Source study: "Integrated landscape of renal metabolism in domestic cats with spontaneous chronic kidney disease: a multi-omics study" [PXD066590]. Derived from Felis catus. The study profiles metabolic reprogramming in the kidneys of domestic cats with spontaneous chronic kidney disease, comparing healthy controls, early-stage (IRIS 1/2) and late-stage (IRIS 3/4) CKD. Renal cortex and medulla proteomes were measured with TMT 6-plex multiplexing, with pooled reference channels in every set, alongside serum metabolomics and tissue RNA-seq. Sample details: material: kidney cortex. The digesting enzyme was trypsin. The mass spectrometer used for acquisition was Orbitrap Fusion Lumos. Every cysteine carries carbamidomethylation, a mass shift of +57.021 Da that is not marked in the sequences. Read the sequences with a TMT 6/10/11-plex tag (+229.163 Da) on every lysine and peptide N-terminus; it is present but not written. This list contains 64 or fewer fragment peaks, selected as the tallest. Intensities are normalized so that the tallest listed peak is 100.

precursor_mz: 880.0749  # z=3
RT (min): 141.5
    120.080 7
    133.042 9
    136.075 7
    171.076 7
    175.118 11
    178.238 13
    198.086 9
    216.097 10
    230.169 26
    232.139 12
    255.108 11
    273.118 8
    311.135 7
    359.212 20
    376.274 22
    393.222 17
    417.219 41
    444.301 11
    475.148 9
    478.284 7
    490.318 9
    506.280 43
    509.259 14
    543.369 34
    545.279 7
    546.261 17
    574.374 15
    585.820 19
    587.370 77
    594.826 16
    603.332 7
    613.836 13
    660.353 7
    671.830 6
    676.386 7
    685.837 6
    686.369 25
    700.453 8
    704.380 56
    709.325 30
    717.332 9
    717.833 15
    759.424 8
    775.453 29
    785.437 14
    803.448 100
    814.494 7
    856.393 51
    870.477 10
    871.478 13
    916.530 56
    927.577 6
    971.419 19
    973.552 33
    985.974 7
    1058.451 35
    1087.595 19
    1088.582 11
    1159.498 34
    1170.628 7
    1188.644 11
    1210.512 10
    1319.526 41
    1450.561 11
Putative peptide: EFPTVLGNTMCTSDFYEGQGR [confident, 99%]
PTMs: only the fixed ones
Monoisotopic mass: 2637.2042 Da
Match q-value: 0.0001
Source protein: Uridine phosphorylase 1 (UPP1, A0ABI7XSI2)
Protein's organism: Felis catus
Precursor neutral mass: 2637.203 Da
Annotated peaks: 120.080 = immonium F; 133.042 = immonium C(cam); 136.075 = immonium Y; 175.118 = y1; 198.086 = int(NT-H2O); 216.097 = int(NT); 230.169 = tag ion; 232.139 = y2; 255.108 = int(GNT-H2O); 273.118 = int(GNT); 359.212 = b1; 417.219 = y4; 478.284 = a2; 506.280 = b2; 546.261 = y5; 603.332 = b3; 676.386 = a4; 686.369 = b4-H2O; 704.380 = b4; 709.325 = y6; 775.453 = a5; 785.437 = b5-H2O; 803.448 = b5; 856.393 = y7; 916.530 = b6; 971.419 = y8; 973.552 = b7; 1058.451 = y9; 1087.595 = b8; 1159.498 = y10; 1170.628 = b9-H2O; 1188.644 = b9; 1319.526 = y11; 1450.561 = y12